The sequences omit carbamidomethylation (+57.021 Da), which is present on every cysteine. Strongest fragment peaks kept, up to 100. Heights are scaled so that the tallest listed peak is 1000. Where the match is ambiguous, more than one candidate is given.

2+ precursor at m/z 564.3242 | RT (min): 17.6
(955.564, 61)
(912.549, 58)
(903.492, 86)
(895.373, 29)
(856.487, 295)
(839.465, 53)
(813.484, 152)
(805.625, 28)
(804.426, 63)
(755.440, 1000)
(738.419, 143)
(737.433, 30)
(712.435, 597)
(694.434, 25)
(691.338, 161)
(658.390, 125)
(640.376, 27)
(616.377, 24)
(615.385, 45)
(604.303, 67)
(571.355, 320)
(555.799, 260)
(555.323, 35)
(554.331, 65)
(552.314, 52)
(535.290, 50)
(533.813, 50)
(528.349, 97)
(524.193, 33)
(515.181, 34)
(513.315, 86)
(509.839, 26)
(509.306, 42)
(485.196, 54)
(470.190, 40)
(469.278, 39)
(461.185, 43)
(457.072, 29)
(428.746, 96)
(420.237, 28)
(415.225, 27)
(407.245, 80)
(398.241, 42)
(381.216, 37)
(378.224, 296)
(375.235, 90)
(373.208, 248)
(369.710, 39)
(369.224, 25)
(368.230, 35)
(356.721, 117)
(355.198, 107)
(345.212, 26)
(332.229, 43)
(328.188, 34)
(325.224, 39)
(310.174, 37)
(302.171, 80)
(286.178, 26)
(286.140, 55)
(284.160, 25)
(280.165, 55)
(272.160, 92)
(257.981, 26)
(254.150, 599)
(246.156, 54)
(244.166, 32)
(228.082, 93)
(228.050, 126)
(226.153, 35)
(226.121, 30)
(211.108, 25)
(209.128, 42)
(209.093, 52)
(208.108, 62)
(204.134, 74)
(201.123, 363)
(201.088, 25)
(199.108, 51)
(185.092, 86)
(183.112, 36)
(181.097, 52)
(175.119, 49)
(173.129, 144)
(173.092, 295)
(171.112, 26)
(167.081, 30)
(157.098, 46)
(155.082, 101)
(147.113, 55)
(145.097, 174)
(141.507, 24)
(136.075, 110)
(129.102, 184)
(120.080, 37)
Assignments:
  147.113 y1 +K
  204.134 y2 +G
  375.235 y3 +K[Carbamyl]
  571.355 y5 +PV
  286.178 y5^2
  658.390 y6 +S
  755.440 y7 +P
  378.224 y7^2
  856.487 y8 +T
  428.746 y8^2
  955.564 y9 +V
  173.092 b2 +AT
  272.160 b3 +V
  373.208 b4 +T
  129.102 y1-18
  554.331 y5-17
  640.376 y6-18
  737.433 y7-18
  738.419 y7-17
  369.224 y7-18^2
  369.710 y7-17^2
  839.465 y8-17
  420.237 y8-17^2
  469.278 y9-18^2
  155.082 b2-18
  254.150 b3-18
  355.198 b4-18
  145.097 a2
  244.166 a3
  345.212 a4
  555.323 precursor-18^2
  157.098 PS-28 internal
  167.081 PS-18 internal
  171.112 TP-28 internal
  173.129 TV-28 internal
  181.097 TP-18 internal
  183.112 TV-18 internal
  185.092 PS internal
  199.108 TP internal
  201.123 TV internal
  284.160 SPV internal
  286.140 TPS internal
  302.171 TVT internal
  368.230 PVK[Carbamyl] internal
  381.216 PSPV internal
  552.314 PSPVK[Carbamyl] internal
Peptide candidates:
- ATVTPSPVK[Carbamyl]GK (very likely, 90%)
Modified residues: carbamylation on K9
Elemental formula: C49H86N14O16
Precursor mass error: -0.7 ppm
Explained intensity: 63%
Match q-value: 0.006
Protein: Nuclear ubiquitous casein and cyclin-dependent kinase substrate 1 (NUCKS1, Q9H1E3)
Location: 176-186
Species: Homo sapiens
Neutral mass: 1126.634 Da
Order taken from the database: A1-T2, P7-V8

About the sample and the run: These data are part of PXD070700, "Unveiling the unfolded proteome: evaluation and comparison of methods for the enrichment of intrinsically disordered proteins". Sample from Homo sapiens. Sample conditions: strain: MDA-MB-231; material: cells; health: breast adenocarcinoma; medium: DMEM with 10% fetal bovine serum; extract: perchloric acid extraction (5%). The proteins had been digested by trypsin. Acquisition details: instrument Orbitrap Exploris 240, fragmentation HCD.